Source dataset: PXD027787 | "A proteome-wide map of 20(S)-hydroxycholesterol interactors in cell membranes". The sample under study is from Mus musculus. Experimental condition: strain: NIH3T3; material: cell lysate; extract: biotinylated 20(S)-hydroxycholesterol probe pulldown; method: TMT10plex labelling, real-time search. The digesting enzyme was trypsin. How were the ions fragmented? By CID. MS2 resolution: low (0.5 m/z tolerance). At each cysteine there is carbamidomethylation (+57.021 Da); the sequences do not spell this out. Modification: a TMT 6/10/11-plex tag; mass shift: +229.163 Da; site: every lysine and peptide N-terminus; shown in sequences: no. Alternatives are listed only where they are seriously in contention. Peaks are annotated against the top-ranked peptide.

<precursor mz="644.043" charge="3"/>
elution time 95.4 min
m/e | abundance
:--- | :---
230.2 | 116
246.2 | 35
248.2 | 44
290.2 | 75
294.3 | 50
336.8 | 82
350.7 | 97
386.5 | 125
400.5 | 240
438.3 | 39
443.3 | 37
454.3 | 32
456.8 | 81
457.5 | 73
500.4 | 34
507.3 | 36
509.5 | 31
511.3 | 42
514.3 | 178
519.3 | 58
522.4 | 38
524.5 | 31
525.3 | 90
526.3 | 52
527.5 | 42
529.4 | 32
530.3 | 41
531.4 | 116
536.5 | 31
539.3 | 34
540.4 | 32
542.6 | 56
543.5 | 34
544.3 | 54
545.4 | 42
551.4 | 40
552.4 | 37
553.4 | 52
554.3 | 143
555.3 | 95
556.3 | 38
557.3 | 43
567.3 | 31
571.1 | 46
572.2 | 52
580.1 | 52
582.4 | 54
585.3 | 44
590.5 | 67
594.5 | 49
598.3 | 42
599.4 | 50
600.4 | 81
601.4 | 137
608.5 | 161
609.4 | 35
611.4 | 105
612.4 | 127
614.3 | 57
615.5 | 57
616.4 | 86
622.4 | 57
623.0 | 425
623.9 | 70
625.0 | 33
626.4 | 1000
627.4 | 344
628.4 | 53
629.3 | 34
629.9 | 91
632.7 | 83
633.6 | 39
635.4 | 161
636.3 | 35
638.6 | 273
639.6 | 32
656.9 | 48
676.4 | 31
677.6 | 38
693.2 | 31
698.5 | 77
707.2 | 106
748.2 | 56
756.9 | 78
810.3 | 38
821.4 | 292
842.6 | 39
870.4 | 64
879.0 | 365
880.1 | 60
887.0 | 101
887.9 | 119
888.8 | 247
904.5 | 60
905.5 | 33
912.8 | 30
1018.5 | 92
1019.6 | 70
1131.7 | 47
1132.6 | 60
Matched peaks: y2 +DR = 290.2, y6 = 676.4, y9 +GGN = 904.5, y10 +N = 1018.5, b2(2+) +KL = 350.7, b3(2+) +V = 400.5, b4 +I = 912.8, b4(2+) = 456.8, b5(2+) +N = 514.3, b10(2+) = 707.2, b12(2+) +VE = 821.4, b13(2+) +D = 879.0, y5-H2O = 601.4, y9 M+1 = 905.5, y10 M+1 = 1019.6
Ranking:
1. KLVINGGNGTVEDR (prob. 0.99)
Modifications: only the fixed ones
Formula: C77[13C]8H146N22[15N]2O26
Calculated mass: 1929.1049 Da
Bonds covered: 8 of 13
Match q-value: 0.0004
Protein's organism: Mus musculus
Order not shown by the fragments: K1-L2, G6-N8, G9-T10, V11-E12